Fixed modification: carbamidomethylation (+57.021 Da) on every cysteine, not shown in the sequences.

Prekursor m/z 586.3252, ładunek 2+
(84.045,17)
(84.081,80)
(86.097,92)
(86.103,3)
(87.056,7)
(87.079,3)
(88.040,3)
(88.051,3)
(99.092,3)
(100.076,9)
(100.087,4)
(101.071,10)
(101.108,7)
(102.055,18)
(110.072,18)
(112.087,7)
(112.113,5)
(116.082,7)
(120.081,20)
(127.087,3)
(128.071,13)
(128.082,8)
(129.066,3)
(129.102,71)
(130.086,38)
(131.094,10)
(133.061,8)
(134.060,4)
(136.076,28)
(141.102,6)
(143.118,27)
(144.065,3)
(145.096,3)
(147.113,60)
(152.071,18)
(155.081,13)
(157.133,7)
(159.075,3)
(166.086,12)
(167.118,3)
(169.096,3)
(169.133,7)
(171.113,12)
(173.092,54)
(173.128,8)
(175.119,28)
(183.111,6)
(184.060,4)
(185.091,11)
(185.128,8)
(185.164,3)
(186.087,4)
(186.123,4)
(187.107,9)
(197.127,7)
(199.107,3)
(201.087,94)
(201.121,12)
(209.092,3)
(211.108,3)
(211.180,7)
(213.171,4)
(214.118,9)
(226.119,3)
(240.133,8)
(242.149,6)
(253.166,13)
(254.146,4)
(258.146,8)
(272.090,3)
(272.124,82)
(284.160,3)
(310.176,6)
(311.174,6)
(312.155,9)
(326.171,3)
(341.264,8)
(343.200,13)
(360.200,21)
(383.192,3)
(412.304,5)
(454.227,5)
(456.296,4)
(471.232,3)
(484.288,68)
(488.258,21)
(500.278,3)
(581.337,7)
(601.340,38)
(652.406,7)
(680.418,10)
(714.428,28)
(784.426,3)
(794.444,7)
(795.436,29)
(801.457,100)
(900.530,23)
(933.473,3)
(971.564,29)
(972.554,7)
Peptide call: AEAVSLLQGQR, 0.99
Theoretical neutral mass: 1170.6357 Da
Mass error: +0.1 ppm
Cleavages seen: 8 of 10
Measured neutral mass: 1170.636 Da
Peak identities:
- imm. E-H2O, 84.045
- imm. L/I, 86.097
- imm. Q, 101.071
- imm. E, 102.055
- imm. R-NH3, 112.087
- AV-CO internal, 143.118
- VS-H2O internal, 169.096
- AV internal, 171.113
- a2, 173.092
- y1, 175.119
- QG internal, 186.087
- VS internal, 187.107
- b2, 201.087
- AVS-H2O internal, 240.133
- LQ internal, 242.149
- AVS internal, 258.146
- b3, 272.124
- y3, 360.200
- y4-NH3, 471.232
- y4, 488.258
- y5, 601.340
- y6, 714.428
- y7-NH3, 784.426
- b8-H2O, 794.444
- y7, 801.457
- y8, 900.530
- y9, 971.564

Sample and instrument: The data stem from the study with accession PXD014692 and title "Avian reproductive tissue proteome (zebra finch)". The sample was sourced from Taeniopygia guttata. Sample conditions: run type: fraction series; extract: RIPA buffer protein extract, SDS-PAGE in-gel tryptic digest. The enzyme used for digestion was trypsin. The mass spectrometer used was Q Exactive, with HCD as the fragmentation method.